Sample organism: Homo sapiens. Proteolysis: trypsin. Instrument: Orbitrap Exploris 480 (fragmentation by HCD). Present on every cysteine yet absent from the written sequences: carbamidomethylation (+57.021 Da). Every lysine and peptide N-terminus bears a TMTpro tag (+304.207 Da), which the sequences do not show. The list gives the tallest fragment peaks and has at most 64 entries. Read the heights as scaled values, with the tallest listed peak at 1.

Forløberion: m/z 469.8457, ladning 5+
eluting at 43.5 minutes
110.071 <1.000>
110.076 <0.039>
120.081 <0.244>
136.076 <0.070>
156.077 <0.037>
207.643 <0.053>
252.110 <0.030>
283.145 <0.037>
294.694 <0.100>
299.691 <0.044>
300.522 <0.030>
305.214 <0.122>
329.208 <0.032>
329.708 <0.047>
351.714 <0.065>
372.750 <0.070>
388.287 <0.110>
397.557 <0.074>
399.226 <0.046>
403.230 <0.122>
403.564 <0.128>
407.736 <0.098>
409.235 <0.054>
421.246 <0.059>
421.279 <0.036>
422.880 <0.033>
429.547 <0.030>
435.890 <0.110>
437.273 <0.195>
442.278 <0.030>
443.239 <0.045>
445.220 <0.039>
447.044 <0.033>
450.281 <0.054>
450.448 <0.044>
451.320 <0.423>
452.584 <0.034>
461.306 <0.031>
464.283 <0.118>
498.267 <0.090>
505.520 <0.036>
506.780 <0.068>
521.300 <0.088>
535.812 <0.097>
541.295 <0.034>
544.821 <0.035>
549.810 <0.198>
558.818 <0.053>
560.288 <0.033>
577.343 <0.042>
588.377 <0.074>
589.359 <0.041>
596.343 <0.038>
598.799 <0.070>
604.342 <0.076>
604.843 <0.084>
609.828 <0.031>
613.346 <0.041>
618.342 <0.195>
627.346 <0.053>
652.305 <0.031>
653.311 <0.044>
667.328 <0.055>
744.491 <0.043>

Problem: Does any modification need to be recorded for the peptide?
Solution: Yes, this peptide carries phosphorylation on S4.

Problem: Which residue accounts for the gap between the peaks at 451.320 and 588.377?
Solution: The spacing comes out at 137.057. That corresponds to histidine (H), residue mass 137.059.

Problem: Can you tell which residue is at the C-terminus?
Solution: Lysine [K].

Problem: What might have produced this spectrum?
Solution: HRFS[+79.9663]INGHFYNHK (confidence 0.99)

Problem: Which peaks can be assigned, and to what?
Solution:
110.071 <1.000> [imm. H]
110.076 <0.039> [unassigned]
120.081 <0.244> [imm. F]
136.076 <0.070> [imm. Y]
156.077 <0.037> [unassigned]
207.643 <0.053> [unassigned]
252.110 <0.030> [internal NH]
283.145 <0.037> [unassigned]
294.694 <0.100> [y2++]
299.691 <0.044> [b2++]
300.522 <0.030> [unassigned]
305.214 <0.122> [whole tag]
329.208 <0.032> [unassigned]
329.708 <0.047> [unassigned]
351.714 <0.065> [y3++]
372.750 <0.070> [unassigned]
388.287 <0.110> [unassigned]
397.557 <0.074> [unassigned]
399.226 <0.046> [unassigned]
403.230 <0.122> [unassigned]
403.564 <0.128> [unassigned]
407.736 <0.098> [b4-H3PO4++]
409.235 <0.054> [unassigned]
421.246 <0.059> [unassigned]
421.279 <0.036> [unassigned]
422.880 <0.033> [unassigned]
429.547 <0.030> [unassigned]
435.890 <0.110> [unassigned]
437.273 <0.195> [unassigned]
442.278 <0.030> [b1+]
443.239 <0.045> [unassigned]
445.220 <0.039> [b8+++]
447.044 <0.033> [unassigned]
450.281 <0.054> [unassigned]
450.448 <0.044> [unassigned]
451.320 <0.423> [y1+]
452.584 <0.034> [unassigned]
461.306 <0.031> [unassigned]
464.283 <0.118> [b5-H3PO4++]
498.267 <0.090> [y5-NH3++]
505.520 <0.036> [unassigned]
506.780 <0.068> [y5++]
521.300 <0.088> [b6-H3PO4++]
535.812 <0.097> [unassigned]
541.295 <0.034> [unassigned]
544.821 <0.035> [unassigned]
549.810 <0.198> [b7-H3PO4++]
558.818 <0.053> [unassigned]
560.288 <0.033> [unassigned]
577.343 <0.042> [unassigned]
588.377 <0.074> [y2+]
589.359 <0.041> [unassigned]
596.343 <0.038> [unassigned]
598.799 <0.070> [b7++]
604.342 <0.076> [unassigned]
604.843 <0.084> [unassigned]
609.828 <0.031> [unassigned]
613.346 <0.041> [unassigned]
618.342 <0.195> [b8-H3PO4++]
627.346 <0.053> [unassigned]
652.305 <0.031> [unassigned]
653.311 <0.044> [unassigned]
667.328 <0.055> [b8++]
744.491 <0.043> [unassigned]

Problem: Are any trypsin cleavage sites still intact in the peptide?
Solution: Yes, 1: after R2.